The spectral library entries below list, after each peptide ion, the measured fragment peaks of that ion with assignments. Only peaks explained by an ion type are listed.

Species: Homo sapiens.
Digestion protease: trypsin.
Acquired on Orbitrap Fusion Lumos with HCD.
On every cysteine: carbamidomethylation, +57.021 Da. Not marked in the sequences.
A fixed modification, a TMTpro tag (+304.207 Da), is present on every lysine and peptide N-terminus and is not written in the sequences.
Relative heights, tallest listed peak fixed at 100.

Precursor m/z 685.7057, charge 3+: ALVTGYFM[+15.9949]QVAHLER
> 110.071;8 <imm H>
> 120.081;57 <imm F>
> 136.076;85 <imm Y>
> 175.119;33 <y1>
> 277.656;10 <y4 2+>
> 304.162;15 <y2>
> 376.252;28 <b1>
> 417.245;8 <y3>
> 418.224;12 <y7-NH3 2+>
> 461.340;7 <a2>
> 489.336;55 <b2>
> 541.792;9 <y9-CH4SO 2+>
> 542.291;11 <y9-CH4SO 2+ isotope>
> 554.304;41 <y4>
> 573.789;8 <y9 2+>
> 588.404;53 <b3>
> 625.342;96 <y5>
> 671.440;10 <b4-H2O>
> 689.452;19 <b4>
> 724.410;36 <y6>
> 728.462;8 <b5-H2O>
> 746.474;100 <b5>
> 835.444;17 <y7-NH3>
> 852.468;51 <y7>
> 881.542;23 <a6>
> 909.536;67 <b6>
> 935.506;49 <y8-CH4SO>
> 999.505;18 <y8>
> 1056.603;21 <b7>
> 1082.571;37 <y9-CH4SO>
> 1146.570;13 <y9>
> 1302.657;13 <y11-CH4SO>
> 1403.703;14 <y12-CH4SO>
> 1467.704;8 <y12>
Estimated confidence: firm